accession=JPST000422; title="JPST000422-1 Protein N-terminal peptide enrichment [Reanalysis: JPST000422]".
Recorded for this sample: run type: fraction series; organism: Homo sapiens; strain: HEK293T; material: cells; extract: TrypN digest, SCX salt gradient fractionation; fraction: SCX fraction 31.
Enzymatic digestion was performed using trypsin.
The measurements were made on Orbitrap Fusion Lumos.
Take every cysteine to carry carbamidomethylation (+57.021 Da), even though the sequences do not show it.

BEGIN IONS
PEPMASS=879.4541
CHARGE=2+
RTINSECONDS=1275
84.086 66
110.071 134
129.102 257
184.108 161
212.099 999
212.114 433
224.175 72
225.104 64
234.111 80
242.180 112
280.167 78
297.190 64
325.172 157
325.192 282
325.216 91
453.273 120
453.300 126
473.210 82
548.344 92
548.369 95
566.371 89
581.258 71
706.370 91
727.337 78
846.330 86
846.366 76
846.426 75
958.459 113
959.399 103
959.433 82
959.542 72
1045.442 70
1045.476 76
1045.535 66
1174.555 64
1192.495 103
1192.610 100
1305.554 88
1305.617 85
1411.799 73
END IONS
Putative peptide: PNIKIFSGSSHQDLSQ
P(correct): 0.99
Modifications: none
Calculated mass: 1756.8744 Da
Error: +10.9 ppm
Share of listed intensity explained: 51%
Backbone bonds with an ion: 9 of 15
Observed mass: 1756.894 Da
Order not shown by the fragments: P1-N2, G8-S10, H11-D13, S15-Q16
Ions assigned: Imm-H 110.07 | a2 184.11 | b2 212.10 | int SH 225.10 | y2 234.11 | a3 297.19 | b3 325.19 | b4 453.27 | b5-H2O 548.34 | b5 566.37 | b13++ 706.37 | y6 727.34 | y9 958.46 | y10 1045.44 | y11-H2O 1174.56 | y11 1192.50 | y12 1305.62